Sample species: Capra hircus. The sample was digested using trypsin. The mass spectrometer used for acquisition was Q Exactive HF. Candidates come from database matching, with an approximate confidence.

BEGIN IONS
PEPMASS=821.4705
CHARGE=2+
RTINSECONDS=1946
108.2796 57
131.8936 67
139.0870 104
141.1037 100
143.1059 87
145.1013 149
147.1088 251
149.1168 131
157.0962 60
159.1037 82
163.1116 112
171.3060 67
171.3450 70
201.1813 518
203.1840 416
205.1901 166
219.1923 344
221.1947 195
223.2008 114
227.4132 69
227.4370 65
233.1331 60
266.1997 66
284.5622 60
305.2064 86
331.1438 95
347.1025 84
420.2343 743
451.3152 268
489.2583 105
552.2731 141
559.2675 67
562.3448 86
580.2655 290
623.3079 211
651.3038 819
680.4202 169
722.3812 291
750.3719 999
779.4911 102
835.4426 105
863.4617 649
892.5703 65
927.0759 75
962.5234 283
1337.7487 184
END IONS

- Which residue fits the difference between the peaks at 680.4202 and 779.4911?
  gap=99.0709; residue=valine (V); residue mass=99.0684

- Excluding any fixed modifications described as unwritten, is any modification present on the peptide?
  Yes, it carries an iTRAQ 8-plex tag on the N-terminus, carbamidomethylation on C2 and an iTRAQ 8-plex tag on K9.

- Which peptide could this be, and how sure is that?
  [+304.2054]-DC[+57.0215]AVIVTQK[+304.2054] - 99%

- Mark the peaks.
  - 451.3152: y(1)
- 680.4202: y(3)
- 779.4911: y(4)
- 892.5703: y(5)
- 420.2343: b(1)
- 580.2655: b(2)
- 651.3038: b(3)
- 750.3719: b(4)
- 863.4617: b(5)
- 962.5234: b(6)
- 562.3448: y(2)-NH3
- 552.2731: a(2)
- 623.3079: a(3)
- 722.3812: a(4)
- 331.1438: int(C[+57.0215]AV)